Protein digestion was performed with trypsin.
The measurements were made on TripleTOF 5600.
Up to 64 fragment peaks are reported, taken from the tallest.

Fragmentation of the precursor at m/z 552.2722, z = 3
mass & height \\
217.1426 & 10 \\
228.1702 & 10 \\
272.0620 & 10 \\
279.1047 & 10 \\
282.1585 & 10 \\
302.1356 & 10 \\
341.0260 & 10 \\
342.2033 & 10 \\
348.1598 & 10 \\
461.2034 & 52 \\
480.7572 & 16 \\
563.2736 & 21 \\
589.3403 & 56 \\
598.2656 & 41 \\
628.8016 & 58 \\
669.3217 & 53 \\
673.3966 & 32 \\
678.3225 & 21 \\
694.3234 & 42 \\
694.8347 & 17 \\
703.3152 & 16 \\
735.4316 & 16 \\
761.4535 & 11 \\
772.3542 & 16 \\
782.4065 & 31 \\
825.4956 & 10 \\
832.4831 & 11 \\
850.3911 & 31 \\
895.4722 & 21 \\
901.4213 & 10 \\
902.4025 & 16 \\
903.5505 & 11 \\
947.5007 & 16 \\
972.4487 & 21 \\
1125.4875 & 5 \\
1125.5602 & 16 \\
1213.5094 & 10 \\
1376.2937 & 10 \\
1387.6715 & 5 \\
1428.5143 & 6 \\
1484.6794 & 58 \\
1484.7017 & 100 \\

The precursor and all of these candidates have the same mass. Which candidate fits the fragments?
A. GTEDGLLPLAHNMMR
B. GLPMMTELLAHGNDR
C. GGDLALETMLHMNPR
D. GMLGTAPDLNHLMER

Answer: B

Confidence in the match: 99%
Assignments: y13 at 1484.7017; y11 2+ at 628.8016; y4 at 461.2034; y12 2+ at 694.3234; y5 at 598.2656; y8 at 895.4722; internal PMMTEL at 703.3152; y10 at 1125.5602